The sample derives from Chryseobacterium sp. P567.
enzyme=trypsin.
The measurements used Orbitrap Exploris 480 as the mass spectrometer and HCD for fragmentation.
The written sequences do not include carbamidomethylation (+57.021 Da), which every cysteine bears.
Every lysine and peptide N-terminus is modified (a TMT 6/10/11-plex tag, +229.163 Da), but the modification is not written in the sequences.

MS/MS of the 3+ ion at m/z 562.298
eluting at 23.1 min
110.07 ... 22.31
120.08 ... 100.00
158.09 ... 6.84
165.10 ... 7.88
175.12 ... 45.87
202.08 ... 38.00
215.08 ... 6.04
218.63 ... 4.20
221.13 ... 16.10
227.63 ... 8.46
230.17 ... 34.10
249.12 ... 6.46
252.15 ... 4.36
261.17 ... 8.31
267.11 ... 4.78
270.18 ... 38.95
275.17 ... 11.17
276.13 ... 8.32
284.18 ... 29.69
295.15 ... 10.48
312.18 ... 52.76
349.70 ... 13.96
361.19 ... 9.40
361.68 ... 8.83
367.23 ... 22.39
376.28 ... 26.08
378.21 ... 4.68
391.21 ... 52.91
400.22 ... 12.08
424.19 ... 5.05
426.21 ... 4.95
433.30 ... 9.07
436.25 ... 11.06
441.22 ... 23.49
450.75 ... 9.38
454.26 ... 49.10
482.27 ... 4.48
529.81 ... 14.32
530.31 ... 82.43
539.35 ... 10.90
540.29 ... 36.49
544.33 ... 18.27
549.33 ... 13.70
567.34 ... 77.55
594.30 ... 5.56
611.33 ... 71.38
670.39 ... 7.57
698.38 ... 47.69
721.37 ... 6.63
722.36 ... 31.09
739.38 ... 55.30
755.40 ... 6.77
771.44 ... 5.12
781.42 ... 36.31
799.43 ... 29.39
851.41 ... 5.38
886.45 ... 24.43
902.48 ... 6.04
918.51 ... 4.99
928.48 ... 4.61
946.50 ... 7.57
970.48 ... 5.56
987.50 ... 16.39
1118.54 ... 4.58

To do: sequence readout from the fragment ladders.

The 3+ precursor at m/z 562.298 corresponds to a neutral mass of 1683.872 Da.

y-ion ladder, read starting at the C-terminus, from H2O plus a proton (19.018):
y1 175.12: +156.10 = R
y2 312.18: +137.06 = H
y3 441.22: +129.04 = E
y4 540.29: +99.07 = V
y5 611.33: +71.04 = A
y6 739.38: +128.05 = Q
y7 886.45: +147.07 = F
y8 987.50: +101.05 = T
y9 1118.54: +131.04 = M
What remains between the final y ion and the whole peptide (MH+)? 566.34 = unidentified residues

From the N-terminus, the b series, with one proton (1.007) as its origin:
b1 367.23: +366.22 = H with the terminal +229.16
b2 454.26: +87.03 = S
b3 567.34: +113.08 = L/I
b4 698.38: +131.04 = M
b5 799.43: +101.05 = T
b6 946.50: +147.07 = F

The peptide HSLMTFQAVEHR is the match, with a theoretical mass of 1683.872 Da. The mass differences alone cannot distinguish L from I.

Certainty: 0.99
Assignments: imm. F = 120.08, b3 = 567.34, y5 = 611.33, y6 = 739.38, b5-H2O++ = 391.21, y2 = 312.18, b2 = 454.26, b4 = 698.38, y1 = 175.12, y4 = 540.29, b5-H2O = 781.42, whole tag = 230.17, y6-NH3 = 722.36, b3++ = 284.18, b5 = 799.43, y7 = 886.45, y3 = 441.22, b1 = 367.23, imm. H = 110.07, y8 = 987.50, int(TF-CO) = 221.13, b4++ = 349.70, b3-H2O = 549.33, b5++ = 400.22, b3-H2O++ = 275.17, b2-H2O = 436.25, a3 = 539.35, y2-NH3 = 295.15, y6-H2O++ = 361.19, y6-NH3++ = 361.68, b2++ = 227.63, int(FQ) = 276.13, a4 = 670.39, b6 = 946.50, y1-NH3 = 158.09, y6-H2O = 721.37, int(TF) = 249.12, y5-NH3 = 594.30, y8-NH3 = 970.48, a5 = 771.44, y3-NH3 = 424.19, a6 = 918.51, int(EH) = 267.11, b6-H2O = 928.48, y9 = 1118.54, b2-H2O++ = 218.63